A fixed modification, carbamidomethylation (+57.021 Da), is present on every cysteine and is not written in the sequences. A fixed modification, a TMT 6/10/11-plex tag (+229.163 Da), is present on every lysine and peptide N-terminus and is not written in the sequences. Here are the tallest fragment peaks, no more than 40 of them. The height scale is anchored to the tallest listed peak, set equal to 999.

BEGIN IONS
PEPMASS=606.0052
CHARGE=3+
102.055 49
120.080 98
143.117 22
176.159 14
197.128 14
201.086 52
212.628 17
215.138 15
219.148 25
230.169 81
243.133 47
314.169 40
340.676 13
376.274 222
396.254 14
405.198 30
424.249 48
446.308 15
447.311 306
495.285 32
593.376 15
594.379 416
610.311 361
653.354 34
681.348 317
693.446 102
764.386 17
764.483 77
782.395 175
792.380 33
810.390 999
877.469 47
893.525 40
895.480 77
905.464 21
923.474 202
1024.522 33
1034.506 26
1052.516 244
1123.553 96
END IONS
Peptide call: GHADAEIEAVFAK
Estimated confidence: confident, 99%
Other contenders: n/a
Mods: only the fixed ones; Formula: C76[13C]8H132N18[15N]2O24; Theoretical neutral mass: 1814.9932 Da; Error: +0.3 ppm; Bonds covered: 11 of 12; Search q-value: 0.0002; Protein match: EF-hand domain-containing protein (NEMVEDRAFT_v1g160849, A7RN85); Taxon: Nematostella vectensis; Neutral mass: 1814.994 Da; Residues whose order the peaks leave open: G1-H2
Fragment ions:
376.274 y1
447.311 y2
594.379 y3
693.446 y4
764.483 y5
893.525 y6
424.249 b2
212.628 b2^2
495.285 b3
610.311 b4
681.348 b5
810.390 b6
923.474 b7
1052.516 b8
1123.553 b9
792.380 b6-H2O
905.464 b7-H2O
1034.506 b8-H2O
396.254 a2
653.354 a5
782.395 a6
895.480 a7
1024.522 a8
201.086 AE internal
215.138 EI-CO internal
243.133 EI internal
314.169 AEI internal
102.055 immonium E
120.080 immonium F
230.169 whole tag

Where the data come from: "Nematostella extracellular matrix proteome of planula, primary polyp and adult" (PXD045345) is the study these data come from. Derived from Nematostella vectensis. Sample details: material: decellularized mesoglea (extracellular matrix). The protein sample was treated with trypsin for digestion. Spectra were acquired on Q Exactive.